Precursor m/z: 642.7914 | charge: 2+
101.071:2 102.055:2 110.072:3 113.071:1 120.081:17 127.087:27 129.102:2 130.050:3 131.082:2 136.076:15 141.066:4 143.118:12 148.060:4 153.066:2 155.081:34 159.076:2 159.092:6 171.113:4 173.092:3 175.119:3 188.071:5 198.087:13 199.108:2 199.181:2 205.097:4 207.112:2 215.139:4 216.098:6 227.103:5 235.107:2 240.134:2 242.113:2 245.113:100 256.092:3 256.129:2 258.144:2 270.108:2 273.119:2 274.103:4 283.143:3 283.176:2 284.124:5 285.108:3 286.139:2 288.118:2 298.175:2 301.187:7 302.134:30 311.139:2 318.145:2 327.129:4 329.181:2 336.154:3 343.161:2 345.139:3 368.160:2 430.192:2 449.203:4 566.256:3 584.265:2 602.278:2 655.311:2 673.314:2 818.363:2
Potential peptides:
1. ASGIGDTAYFGPE | confident, 99%
Modifications: none | Molecular formula: C57H81N13O21 | Intensity explained: 87% | Backbone bonds with an ion: 9 of 12 | Precursor neutral mass: 1283.568 Da | Peptide ends: one end was not made by the enzyme | Residues whose order the peaks leave open: A1-S2, G5-T7
What each peak is:
immonium E 102.055
immonium F 120.081
GP-CO internal 127.087
y1-H2O 130.050
a2 131.082
immonium Y 136.076
b2-H2O 141.066
GI-CO internal 143.118
y1 148.060
GP internal 155.081
b2 159.076
GI internal 171.113
TA internal 173.092
b3-H2O 198.087
FG internal 205.097
AY-CO internal 207.112
b3 216.098
y2-H2O 227.103
AY internal 235.107
SGI-H2O internal 240.134
y2 245.113
GDT-H2O internal 256.092
SGI internal 258.144
DTA-H2O internal 270.108
GDT internal 274.103
YF-CO internal 283.143
y3-H2O 284.124
IGD internal 286.139
DTA internal 288.118
a4 301.187
y3 302.134
YF internal 311.139
TAY-H2O internal 318.145
b4 329.181
TAY internal 336.154
GIGD internal 343.161
GDTA internal 345.139
YFG internal 368.160
y4 449.203
b7-H2O 584.265
b7 602.278
b8-H2O 655.311
b8 673.314
b9-H2O 818.363

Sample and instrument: Sample: Synechococcus elongatus PCC 7942 = FACHB-805. The study examines how thylakoid membranes and photosynthetic complexes are formed in the cyanobacterium Synechococcus elongatus PCC 7942. Thylakoid biogenesis was modulated by light: cultures were grown 14 days under growth light or high light, then the high-light culture was moved to low light for 5 days. Thylakoid membrane proteomes were compared across these stages by label-free quantification. Sample conditions: strain: PCC 7942; material: isolated thylakoid membranes; genotype: wild type; medium: BG11; treatment: growth light (40 µmol photons m-2 s-1); time: 14 days. Digestion of the proteins employed trypsin. The instrument was Q Exactive.